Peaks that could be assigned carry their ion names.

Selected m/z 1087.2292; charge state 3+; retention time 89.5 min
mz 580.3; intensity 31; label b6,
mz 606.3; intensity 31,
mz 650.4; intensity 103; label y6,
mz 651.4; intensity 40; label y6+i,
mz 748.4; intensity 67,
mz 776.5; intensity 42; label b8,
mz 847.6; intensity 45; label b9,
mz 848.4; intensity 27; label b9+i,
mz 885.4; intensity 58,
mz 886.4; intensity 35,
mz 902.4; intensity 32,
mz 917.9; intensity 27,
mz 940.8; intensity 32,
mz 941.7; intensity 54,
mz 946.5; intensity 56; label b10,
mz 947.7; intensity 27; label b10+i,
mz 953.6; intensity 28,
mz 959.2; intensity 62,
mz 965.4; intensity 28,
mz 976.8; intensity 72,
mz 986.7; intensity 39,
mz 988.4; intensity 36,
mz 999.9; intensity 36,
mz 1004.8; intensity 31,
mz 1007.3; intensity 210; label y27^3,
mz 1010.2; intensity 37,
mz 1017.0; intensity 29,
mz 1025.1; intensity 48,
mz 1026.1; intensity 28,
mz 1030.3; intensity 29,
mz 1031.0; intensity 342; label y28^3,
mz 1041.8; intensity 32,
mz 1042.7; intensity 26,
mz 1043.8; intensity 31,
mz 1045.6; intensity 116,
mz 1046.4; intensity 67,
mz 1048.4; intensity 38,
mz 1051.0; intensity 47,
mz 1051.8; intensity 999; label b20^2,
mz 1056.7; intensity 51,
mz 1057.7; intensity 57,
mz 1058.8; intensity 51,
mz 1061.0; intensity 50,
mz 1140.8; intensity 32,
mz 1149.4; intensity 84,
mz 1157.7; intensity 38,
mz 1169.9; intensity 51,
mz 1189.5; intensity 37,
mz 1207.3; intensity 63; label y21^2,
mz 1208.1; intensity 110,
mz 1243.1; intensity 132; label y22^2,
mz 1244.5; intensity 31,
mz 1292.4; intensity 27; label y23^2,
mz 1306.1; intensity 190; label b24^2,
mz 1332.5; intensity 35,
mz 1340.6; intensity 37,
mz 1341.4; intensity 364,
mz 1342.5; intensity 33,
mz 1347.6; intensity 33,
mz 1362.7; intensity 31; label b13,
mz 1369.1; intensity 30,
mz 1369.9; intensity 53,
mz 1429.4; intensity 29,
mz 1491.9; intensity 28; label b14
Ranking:
1. AVAGSH[Carbamidomethyl]PVAVQC[Carbamidomethyl]QEAQLVVTVHRDLFGTGR - less likely, 35%
2. something else - more likely than not, 65%

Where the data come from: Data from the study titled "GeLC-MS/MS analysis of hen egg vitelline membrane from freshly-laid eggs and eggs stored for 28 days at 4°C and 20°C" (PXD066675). Source organism: Gallus gallus. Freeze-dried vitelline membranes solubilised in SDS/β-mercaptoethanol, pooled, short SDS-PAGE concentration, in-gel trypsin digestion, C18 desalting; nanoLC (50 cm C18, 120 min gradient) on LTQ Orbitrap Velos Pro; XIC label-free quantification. Conditions of this sample: strain: Lohmann Tradition laying hens; material: egg vitelline membrane; time: 28 days storage; treatment: storage at 20 °C. The proteins had been digested by trypsin. The data come from LTQ Orbitrap Velos. Low-resolution MS/MS; allow 0.5 m/z on fragment masses.